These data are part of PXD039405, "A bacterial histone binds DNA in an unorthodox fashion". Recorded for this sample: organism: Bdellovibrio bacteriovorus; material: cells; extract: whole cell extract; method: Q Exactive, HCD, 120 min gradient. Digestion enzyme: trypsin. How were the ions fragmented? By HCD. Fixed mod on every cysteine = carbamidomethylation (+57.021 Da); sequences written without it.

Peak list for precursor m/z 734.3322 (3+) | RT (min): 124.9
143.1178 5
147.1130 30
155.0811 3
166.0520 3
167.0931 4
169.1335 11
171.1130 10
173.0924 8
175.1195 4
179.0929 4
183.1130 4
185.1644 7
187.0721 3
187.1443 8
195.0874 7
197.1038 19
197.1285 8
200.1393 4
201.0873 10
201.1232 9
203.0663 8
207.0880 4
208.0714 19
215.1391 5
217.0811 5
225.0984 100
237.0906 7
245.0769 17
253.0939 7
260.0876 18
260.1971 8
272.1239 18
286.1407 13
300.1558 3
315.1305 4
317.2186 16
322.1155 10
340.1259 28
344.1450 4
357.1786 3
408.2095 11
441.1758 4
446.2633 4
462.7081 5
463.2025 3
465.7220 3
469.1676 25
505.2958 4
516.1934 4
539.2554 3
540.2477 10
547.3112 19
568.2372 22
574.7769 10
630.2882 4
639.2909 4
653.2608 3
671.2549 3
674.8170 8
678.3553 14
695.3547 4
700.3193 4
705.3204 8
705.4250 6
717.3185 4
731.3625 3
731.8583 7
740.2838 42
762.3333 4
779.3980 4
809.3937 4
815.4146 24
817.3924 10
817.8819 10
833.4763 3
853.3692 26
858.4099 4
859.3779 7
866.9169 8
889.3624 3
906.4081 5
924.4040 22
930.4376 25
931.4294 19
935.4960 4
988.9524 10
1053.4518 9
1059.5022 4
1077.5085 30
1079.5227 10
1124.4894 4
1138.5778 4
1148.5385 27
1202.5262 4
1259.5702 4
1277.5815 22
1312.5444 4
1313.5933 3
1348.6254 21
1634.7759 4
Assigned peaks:
- y1 +K, 147.1130
- y2 +L, 260.1971
- y3 +G, 317.2186
- y4 +E, 446.2633
- y5 +T, 547.3112
- y6 +M, 678.3553
- y7 +H, 815.4146
- y7^2, 408.2095
- y8 +D, 930.4376
- y8^2, 465.7220
- y9 +F, 1077.5085
- y9^2, 539.2554
- y10 +A, 1148.5385
- y10^2, 574.7769
- y11 +E, 1277.5815
- y11^2, 639.2909
- y12 +A, 1348.6254
- y12^2, 674.8170
- y13^2 +L, 731.3625
- y15^2 +GD, 817.3924
- y16^2 +V, 866.9169
- y17^2 +E, 931.4294
- y18^2 +D, 988.9524
- y19^3 +H, 705.3204
- b2 +SH, 225.0984
- b3 +D, 340.1259
- b4 +E, 469.1676
- b5 +V, 568.2372
- b7 +GD, 740.2838
- b8 +L, 853.3692
- b9 +A, 924.4040
- b9^2, 462.7081
- b10 +E, 1053.4518
- b11 +A, 1124.4894
- b14^2 +FDH, 762.3333
- y9-H2O, 1059.5022
- y11-H2O, 1259.5702
- y11-H2O^2, 630.2882
- y16-NH3^2, 858.4099
- b2-H2O, 207.0880
- b3-H2O, 322.1155
- b9-H2O, 906.4081
- a2, 197.1038
- a4, 441.1758
- internal GL-CO, 143.1178
- internal GL, 171.1130
- internal AE-CO, 173.0924
- internal EG, 187.0721
- internal AE, 201.0873
- internal DE-CO, 217.0811
- internal DE, 245.0769
- internal HD, 253.0939
- internal VGD, 272.1239
- internal EVG, 286.1407
- internal DLA, 300.1558
- internal DEV, 344.1450
- internal GDLA, 357.1786
ID: SHDEVGDLAEAFDHMTEGLK
Certainty: 99%
PTMs: none | Molecular formula: C93H141N25O35S | Monoisotopic mass: 2199.9743 Da | Precursor mass error: +0.2 ppm | Bonds covered: 18 of 19 | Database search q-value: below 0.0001